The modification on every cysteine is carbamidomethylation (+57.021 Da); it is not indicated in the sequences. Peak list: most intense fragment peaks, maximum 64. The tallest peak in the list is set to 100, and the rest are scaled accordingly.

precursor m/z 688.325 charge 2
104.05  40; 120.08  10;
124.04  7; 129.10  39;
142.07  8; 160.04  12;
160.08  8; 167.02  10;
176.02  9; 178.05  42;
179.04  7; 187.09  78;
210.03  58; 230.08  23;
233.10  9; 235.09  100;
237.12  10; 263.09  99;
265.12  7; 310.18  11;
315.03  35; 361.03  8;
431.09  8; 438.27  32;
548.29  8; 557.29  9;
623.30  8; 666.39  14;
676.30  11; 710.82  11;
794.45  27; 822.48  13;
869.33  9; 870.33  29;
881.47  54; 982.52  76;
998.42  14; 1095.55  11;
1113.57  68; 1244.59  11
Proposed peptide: MMMTSGEAVKYK
Confidence: 0.99
Modified residues: none | Calculated mass: 1374.6346 Da | Explained intensity: 55% | Observed mass: 1374.635 Da
Marked peaks:
ion	m/z
a2+	235.09
b2+	263.09
y9+	982.52
y10+	1113.57
y8+	881.47
Imm-M	104.05
y1-H2O+	129.10
y3+	438.27
y7+	794.45
y10-H2O+	1095.55
y2+	310.18
internal-MT	233.10
y10++	557.29

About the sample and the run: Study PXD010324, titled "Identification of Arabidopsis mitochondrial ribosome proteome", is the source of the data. Organism of origin: Arabidopsis thaliana. The study defines the protein composition of the Arabidopsis mitochondrial ribosome. Mitoribosomes were immunopurified from flower mitochondria of an rPPR1-HA line under different KCl concentrations, in triplicate. Monosomes from wild-type cell-culture mitochondria were also separated on sucrose gradients. The sample: material: purified mitochondria from flowers; dose: 100 mM KCl. Enzymatic digestion was performed using trypsin. For these measurements the instrument was Q Exactive.